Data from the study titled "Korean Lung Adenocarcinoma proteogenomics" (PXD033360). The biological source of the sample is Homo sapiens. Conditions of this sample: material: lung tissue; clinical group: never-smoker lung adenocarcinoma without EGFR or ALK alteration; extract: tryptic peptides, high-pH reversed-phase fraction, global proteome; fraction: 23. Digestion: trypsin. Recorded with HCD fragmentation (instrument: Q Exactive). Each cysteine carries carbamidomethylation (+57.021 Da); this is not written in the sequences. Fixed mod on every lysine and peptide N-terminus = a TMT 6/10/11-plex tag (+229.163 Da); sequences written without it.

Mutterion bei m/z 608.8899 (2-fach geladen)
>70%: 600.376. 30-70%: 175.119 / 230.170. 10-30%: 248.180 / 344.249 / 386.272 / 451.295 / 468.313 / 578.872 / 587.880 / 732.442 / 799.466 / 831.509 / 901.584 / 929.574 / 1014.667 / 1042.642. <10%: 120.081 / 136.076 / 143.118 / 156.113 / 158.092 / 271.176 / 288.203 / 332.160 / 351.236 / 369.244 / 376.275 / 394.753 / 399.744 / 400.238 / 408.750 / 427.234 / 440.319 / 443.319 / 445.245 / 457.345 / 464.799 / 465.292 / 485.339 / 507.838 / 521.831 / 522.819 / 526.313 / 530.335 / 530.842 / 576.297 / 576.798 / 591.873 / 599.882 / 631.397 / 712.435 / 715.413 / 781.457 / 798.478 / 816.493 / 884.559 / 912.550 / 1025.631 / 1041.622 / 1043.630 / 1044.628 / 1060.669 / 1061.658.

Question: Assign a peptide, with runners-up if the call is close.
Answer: RVPFSLLR
Probability correct: 0.95
Not ruled out: nothing close

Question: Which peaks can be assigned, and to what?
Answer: immonium F = 120.08, y1-NH3 = 158.09, y1 = 175.12, whole tag = 230.17, y2-NH3 = 271.18, y2 = 288.20, internal-PFS = 332.16, b1 = 386.27, b5-H2O^2 = 399.74, b5-NH3^2 = 400.24, b5^2 = 408.75, internal-PFSL = 445.25, a2 = 457.35, b6^2 = 465.29, b2-NH3 = 468.31, b2 = 485.34, b7^2 = 521.83, p-H2O^2 = 599.88, p-NH3^2 = 600.38, b4-NH3 = 712.44, y6-NH3 = 715.41, y6 = 732.44, b5-H2O = 798.48, b5-NH3 = 799.47, b5 = 816.49, y7 = 831.51, a6 = 901.58, b6-NH3 = 912.55, b6 = 929.57, b7-NH3 = 1025.63

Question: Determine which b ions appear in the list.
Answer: b1, b2, b5, b6 and b7.

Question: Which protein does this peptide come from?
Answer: Heat shock protein beta-1 (HSPB1, P04792), residues 5 to 12.